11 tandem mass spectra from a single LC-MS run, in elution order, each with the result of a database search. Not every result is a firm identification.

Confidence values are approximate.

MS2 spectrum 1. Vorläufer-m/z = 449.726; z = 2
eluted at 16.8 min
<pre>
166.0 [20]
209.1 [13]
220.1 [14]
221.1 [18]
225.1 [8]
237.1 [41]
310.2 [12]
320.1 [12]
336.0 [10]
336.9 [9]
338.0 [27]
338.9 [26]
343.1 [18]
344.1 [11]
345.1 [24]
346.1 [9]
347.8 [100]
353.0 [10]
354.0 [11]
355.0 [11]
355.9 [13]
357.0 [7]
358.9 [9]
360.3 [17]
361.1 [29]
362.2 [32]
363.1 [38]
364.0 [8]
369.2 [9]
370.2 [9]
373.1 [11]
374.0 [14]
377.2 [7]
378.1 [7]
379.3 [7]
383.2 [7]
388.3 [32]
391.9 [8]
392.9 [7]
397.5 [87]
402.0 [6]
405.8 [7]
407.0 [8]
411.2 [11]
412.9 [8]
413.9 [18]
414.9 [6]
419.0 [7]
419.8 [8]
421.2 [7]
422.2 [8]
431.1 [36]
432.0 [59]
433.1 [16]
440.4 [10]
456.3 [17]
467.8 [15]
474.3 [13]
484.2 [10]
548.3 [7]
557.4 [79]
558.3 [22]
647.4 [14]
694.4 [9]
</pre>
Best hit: none found
Measured neutral mass: 897.437 Da

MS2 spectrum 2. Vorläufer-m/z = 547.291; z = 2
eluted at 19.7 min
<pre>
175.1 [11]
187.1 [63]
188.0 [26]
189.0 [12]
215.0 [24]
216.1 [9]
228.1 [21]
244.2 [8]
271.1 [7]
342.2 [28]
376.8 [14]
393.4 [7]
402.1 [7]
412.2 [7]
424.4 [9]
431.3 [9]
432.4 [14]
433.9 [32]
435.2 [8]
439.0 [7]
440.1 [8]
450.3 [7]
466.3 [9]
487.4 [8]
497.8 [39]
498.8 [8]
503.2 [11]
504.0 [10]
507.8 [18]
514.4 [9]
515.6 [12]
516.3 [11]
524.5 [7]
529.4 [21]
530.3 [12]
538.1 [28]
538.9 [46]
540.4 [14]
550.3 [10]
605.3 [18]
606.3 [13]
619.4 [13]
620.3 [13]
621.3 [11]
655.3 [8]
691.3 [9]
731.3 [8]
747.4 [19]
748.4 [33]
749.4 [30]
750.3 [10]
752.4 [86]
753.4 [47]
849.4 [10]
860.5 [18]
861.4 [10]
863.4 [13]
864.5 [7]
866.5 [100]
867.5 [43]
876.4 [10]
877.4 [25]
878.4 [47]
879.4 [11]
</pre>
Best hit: VKNPDEHVR
P(correct): 90%
Elemental formula: C46H76N16O15
Measured neutral mass: 1092.567 Da
Order taken from the database: E6-V8
Interpreted peaks:
175.1,y1
228.1,b2
271.1,y4++
342.2,b3
376.8,y6++
393.4,y3-H2O
433.9,y7++
497.8,y8++
540.4,y4
655.3,y5
752.4,y6
753.4,y6 13C
849.4,y7-NH3
866.5,y7
867.5,y7 13C

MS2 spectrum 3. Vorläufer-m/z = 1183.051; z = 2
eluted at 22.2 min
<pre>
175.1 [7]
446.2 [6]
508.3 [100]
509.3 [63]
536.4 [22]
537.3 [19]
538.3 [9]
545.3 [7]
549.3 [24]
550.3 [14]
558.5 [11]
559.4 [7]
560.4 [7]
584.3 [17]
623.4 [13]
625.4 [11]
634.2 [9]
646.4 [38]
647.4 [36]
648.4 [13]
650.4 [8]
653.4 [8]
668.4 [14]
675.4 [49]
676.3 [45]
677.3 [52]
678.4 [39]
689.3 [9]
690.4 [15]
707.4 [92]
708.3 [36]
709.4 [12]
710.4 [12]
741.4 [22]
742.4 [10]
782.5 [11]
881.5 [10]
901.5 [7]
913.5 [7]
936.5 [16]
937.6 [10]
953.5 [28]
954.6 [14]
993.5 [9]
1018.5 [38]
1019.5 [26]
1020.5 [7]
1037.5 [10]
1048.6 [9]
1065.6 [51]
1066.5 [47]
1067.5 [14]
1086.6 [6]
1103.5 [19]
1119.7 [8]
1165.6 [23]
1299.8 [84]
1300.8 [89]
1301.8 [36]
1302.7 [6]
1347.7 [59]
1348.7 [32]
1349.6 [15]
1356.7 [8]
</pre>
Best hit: no confident match
Measured neutral mass: 2364.087 Da

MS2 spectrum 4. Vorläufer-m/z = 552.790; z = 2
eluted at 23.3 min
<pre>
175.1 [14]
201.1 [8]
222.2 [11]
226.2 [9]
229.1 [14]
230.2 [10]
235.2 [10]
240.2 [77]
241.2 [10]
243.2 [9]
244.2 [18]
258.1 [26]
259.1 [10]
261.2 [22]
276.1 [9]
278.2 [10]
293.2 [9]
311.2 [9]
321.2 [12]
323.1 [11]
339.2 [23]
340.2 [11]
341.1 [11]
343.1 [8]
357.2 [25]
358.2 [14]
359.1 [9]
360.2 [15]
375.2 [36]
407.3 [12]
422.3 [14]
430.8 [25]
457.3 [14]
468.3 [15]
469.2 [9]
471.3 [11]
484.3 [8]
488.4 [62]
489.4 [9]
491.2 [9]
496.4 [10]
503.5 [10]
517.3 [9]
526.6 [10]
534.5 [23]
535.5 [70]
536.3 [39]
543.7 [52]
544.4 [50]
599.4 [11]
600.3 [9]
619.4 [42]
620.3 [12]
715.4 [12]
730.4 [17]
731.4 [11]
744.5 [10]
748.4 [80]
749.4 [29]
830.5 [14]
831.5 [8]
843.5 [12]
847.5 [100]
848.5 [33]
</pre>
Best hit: EKVEMINNK
P(correct): 90%
Elemental formula: C46H81N13O16S
Measured neutral mass: 1103.565 Da
Order taken from the database: E1-K2, M5-I6, N8-K9
Interpreted peaks:
240.2,b2-H2O
243.2,y2-H2O
258.1,b2
261.2,y2
339.2,b3-H2O
357.2,b3
375.2,y3
468.3,b4-H2O
488.4,y4 or y8++
543.7,precursor-H2O++
619.4,y5
620.3,y5 13C
730.4,b6
748.4,y6
749.4,y6 13C
830.5,y7-NH3
831.5,y7-NH3 13C
847.5,y7
848.5,y7 13C

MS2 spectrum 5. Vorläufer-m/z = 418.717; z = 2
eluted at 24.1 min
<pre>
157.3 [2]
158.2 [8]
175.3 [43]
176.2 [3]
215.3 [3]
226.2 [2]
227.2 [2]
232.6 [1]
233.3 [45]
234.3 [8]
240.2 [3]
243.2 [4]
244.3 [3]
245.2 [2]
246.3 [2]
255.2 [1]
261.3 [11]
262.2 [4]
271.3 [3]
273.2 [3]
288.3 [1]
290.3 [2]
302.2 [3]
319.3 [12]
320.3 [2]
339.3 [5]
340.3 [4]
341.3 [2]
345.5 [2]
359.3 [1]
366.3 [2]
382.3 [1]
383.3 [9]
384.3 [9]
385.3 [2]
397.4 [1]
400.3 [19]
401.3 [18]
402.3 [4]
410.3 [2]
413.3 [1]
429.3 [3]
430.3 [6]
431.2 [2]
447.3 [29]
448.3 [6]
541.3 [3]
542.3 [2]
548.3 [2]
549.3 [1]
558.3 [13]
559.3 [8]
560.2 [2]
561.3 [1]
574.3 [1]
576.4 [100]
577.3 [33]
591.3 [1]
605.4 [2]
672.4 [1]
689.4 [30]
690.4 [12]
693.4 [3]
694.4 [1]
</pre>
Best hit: FLEQGSR
P(correct): 95%
Elemental formula: C36H57N11O12
Measured neutral mass: 835.419 Da
Order taken from the database: none
Interpreted peaks:
158.2,y1-NH3
175.3,y1
233.3,a2
243.2,b2-H2O
261.3,b2
262.2,y2
302.2,y3-NH3
319.3,y3
429.3,y4-H2O
430.3,y4-NH3
431.2,y4-NH3 13C
447.3,y4
448.3,y4 13C
558.3,b5-NH3 or y5-H2O
576.4,y5
577.3,y5 13C
689.4,y6
690.4,y6 13C

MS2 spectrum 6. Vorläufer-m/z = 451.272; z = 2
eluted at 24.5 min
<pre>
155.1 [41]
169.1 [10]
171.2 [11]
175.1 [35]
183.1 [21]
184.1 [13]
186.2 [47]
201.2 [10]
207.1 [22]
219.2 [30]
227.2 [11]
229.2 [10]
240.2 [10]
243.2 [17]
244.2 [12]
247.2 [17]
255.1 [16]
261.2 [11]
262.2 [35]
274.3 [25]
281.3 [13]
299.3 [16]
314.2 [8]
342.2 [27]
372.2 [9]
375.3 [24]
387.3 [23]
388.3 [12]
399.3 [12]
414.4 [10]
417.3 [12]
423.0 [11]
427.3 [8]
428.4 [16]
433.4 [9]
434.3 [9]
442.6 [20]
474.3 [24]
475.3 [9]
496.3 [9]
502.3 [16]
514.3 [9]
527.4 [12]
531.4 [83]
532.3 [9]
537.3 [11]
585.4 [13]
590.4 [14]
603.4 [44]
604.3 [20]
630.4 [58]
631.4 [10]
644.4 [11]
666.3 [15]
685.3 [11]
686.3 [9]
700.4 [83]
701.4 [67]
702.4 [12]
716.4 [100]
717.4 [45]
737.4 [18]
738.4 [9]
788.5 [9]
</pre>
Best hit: GKIEVIDK
P(correct): 95%
Elemental formula: C40H72N10O13
Measured neutral mass: 900.529 Da
Order taken from the database: D7-K8
Interpreted peaks:
169.1,b2-NH3
186.2,b2
262.2,y2
281.3,b3-H2O
299.3,b3
375.3,y3
423.0,y7++
428.4,b4
442.6,precursor-H2O++
474.3,y4
475.3,y4 13C
527.4,b5
585.4,y5-H2O
603.4,y5
604.3,y5 13C
716.4,y6
717.4,y6 13C

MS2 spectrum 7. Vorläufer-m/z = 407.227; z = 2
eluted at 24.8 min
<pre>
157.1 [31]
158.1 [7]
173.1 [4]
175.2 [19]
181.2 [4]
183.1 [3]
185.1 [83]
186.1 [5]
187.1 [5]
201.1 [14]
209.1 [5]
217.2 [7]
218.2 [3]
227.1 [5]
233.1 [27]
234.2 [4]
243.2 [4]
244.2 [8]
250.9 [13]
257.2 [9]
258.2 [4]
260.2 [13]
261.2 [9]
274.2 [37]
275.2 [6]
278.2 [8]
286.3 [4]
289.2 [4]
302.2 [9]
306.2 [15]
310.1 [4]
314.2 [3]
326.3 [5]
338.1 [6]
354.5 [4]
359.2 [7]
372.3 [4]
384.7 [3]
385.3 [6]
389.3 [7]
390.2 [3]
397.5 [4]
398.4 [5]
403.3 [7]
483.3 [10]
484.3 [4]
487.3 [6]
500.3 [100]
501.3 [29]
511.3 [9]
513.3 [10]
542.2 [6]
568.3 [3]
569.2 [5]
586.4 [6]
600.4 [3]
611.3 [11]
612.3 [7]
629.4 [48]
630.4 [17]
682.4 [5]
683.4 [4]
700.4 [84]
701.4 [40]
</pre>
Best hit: IAEPEVR
P(correct): 95%
Elemental formula: C35H60N10O12
Measured neutral mass: 812.439 Da
Order taken from the database: none
Interpreted peaks:
157.1,a2
175.2,y1
185.1,b2
250.9,y4++
257.2,y2-NH3
274.2,y2
286.3,a3
306.2,y5-H2O++
314.2,b3
385.3,y3-H2O
403.3,y3
483.3,y4-NH3
484.3,y4-NH3 13C
500.3,y4
501.3,y4 13C
611.3,y5-H2O or a6
629.4,y5
630.4,y5 13C
682.4,y6-H2O
700.4,y6
701.4,y6 13C

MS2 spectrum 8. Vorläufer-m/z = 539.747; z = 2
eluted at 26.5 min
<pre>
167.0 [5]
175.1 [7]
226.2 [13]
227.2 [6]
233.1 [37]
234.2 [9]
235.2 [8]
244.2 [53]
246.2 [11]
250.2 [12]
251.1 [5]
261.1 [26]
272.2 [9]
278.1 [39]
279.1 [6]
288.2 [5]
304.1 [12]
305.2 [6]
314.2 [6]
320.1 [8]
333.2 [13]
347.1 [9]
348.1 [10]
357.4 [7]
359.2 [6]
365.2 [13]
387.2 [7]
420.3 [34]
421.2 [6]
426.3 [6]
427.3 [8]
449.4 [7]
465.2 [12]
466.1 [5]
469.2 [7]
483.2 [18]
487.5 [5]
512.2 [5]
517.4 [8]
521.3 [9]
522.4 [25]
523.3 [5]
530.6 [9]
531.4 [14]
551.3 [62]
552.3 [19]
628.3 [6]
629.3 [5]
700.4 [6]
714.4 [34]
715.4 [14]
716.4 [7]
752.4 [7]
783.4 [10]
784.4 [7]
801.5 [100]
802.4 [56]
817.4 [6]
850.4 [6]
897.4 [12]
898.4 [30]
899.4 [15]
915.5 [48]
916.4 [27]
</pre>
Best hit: YNSYMSSVK
P(correct): 98%
Elemental formula: C47H71N11O16S
Measured neutral mass: 1077.479 Da
Order taken from the database: V8-K9
Interpreted peaks:
246.2,y2
250.2,a2
261.1,b2-NH3
278.1,b2
333.2,y3
347.1,b3-H2O
348.1,b3-NH3
365.2,b3
420.3,y4
421.2,y4 13C
530.6,precursor-H2O++
551.3,y5
552.3,y5 13C
714.4,y6
715.4,y6 13C
783.4,y7-H2O
801.5,y7
802.4,y7 13C
897.4,y8-H2O
898.4,y8-NH3
899.4,y8-NH3 13C
915.5,y8
916.4,y8 13C

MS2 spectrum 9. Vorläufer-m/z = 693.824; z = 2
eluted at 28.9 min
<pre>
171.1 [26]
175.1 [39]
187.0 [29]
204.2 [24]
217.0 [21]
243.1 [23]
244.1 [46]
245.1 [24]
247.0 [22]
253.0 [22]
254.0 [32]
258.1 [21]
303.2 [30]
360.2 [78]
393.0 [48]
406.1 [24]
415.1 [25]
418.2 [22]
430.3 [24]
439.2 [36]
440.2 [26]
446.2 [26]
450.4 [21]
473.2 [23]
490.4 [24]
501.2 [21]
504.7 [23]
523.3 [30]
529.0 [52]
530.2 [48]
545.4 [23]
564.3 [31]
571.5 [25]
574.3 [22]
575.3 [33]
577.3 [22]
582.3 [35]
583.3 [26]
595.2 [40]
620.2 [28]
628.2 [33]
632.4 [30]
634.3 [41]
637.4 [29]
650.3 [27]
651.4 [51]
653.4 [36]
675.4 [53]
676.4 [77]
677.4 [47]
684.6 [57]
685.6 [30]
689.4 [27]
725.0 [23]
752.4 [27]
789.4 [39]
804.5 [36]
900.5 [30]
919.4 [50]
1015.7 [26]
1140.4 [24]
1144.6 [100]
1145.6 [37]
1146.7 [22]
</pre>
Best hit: unidentified
Measured neutral mass: 1385.633 Da

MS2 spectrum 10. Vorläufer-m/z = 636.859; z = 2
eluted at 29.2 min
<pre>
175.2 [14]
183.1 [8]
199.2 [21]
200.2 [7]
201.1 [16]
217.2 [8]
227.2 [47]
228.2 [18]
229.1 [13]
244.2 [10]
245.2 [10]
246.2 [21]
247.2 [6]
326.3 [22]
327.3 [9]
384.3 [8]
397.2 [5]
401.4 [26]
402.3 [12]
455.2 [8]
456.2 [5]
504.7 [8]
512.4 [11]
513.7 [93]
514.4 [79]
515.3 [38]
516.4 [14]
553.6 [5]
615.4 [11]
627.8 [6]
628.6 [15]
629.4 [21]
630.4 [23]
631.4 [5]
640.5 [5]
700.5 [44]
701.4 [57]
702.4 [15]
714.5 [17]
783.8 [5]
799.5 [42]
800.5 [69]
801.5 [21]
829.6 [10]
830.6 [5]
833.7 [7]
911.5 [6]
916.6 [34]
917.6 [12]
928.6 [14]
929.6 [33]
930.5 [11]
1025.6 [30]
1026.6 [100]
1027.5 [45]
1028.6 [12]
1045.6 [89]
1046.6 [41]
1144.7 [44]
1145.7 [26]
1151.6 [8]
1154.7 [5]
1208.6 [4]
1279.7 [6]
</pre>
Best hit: KVESDVVEIVR
P(correct): 90%
Elemental formula: C55H97N15O19
Measured neutral mass: 1271.703 Da
Order taken from the database: V7-V10
Interpreted peaks:
175.2,y1
615.4,y5
627.8,precursor-H2O++
630.4,a6
640.5,b6-H2O
714.5,y6
829.6,y7
830.6,y7 13C
916.6,y8
917.6,y8 13C
1045.6,y9
1046.6,y9 13C
1144.7,y10
1145.7,y10 13C

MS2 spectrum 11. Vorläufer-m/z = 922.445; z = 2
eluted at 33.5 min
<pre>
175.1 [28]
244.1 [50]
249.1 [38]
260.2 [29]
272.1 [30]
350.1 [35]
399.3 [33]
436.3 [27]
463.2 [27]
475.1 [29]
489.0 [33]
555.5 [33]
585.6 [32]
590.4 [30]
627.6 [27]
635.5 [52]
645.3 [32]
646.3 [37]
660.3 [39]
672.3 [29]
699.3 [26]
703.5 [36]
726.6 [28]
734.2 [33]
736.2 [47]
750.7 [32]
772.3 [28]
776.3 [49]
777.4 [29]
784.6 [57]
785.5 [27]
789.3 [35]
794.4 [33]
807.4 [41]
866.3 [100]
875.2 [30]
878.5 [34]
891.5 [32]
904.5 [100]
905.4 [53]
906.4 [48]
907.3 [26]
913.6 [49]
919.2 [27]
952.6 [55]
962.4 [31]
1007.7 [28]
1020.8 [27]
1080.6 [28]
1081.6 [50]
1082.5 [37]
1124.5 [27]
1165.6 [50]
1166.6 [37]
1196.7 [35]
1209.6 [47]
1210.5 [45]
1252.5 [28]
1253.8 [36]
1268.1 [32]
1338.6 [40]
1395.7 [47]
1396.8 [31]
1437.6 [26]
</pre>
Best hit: IYTAGEKEYEAWLDR
P(correct): 99%
Elemental formula: C84H122N20O27
Measured neutral mass: 1842.875 Da
Order taken from the database: A11-D14
Interpreted peaks:
175.1,y1
249.1,a2
260.2,b2-NH3
350.1,a3
635.5,b6
660.3,y5
734.2,y12++
772.3,y6-NH3
784.6,y13++
789.3,y6
866.3,y14++
913.6,precursor-H2O++
952.6,y7
1081.6,y8
1082.5,y8 13C
1209.6,y9
1210.5,y9 13C
1338.6,y10
1395.7,y11
1396.8,y11 13C

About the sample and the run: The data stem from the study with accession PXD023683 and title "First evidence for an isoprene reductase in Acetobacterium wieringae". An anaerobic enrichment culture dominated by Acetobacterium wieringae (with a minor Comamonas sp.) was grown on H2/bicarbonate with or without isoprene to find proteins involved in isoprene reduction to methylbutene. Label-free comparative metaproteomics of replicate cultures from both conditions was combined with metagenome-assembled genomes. Pooled cell aggregates bead-beaten, 30 kDa filter washed, FASP with DTT/iodoacetamide and trypsin; nanoLC C18 30 min gradient, Orbitrap Fusion Lumos positive ESI data-dependent acquisition, label-free. Sample conditions: organism: enrichment culture (Acetobacterium wieringae and Comamonas sp.); material: cells; medium: H2/bicarbonate minimal medium; treatment: no isoprene; time: 10 days. Digestion: trypsin. Instrument: Orbitrap Fusion Lumos; fragmentation: HCD. The fragment scans are low resolution (about ±0.5 m/z).